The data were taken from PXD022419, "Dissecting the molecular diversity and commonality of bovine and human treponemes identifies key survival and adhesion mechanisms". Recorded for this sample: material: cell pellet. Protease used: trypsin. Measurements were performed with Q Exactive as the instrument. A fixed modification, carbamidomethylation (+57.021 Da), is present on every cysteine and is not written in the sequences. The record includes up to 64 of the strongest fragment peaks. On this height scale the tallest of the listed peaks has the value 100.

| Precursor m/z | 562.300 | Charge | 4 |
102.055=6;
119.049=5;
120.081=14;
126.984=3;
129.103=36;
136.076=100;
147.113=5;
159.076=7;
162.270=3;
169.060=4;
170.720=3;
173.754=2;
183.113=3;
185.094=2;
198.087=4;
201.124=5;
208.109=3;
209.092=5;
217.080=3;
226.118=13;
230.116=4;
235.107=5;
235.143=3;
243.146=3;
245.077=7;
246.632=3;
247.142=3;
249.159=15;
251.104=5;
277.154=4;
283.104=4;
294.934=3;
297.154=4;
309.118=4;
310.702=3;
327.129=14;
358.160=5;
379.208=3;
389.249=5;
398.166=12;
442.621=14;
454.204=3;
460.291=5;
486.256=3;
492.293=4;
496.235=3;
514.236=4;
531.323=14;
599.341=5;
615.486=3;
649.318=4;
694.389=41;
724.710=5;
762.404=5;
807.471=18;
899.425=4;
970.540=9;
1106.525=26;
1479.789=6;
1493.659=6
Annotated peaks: 147.11 [y1 +K] | 389.25 [y3 +NK] | 460.29 [y4 +A] | 531.32 [y5 +A] | 694.39 [y6 +Y] | 807.47 [y7 +I] | 970.54 [y8 +Y] | 486.26 [b4] | 599.34 [b5 +L] | 762.40 [b6 +Y] | 129.10 [y1-H2O] | 159.08 [GT internal] | 217.08 [DE-CO internal] | 230.12 [TGA internal] | 235.11 [AY internal] | 243.15 [NK internal] | 245.08 [DE internal] | 249.16 [LY-CO internal] | 277.15 [LY internal] | 358.16 [DEL internal] | 102.06 [imm(E)] | 136.08 [imm(Y)]
Shortlist:
  IKDELYVEGTGAYIYAANKK [99%]
Mods: none; Molecular formula: C103H160N24O32; Calculated monoisotopic mass: 2245.1630 Da; Intensity explained: 59%; Backbone bonds with an ion: 10 of 19; Protein: Autotransporter domain-containing protein (HMPREF9195_01204, A0AA87NRW3); Location: 590-609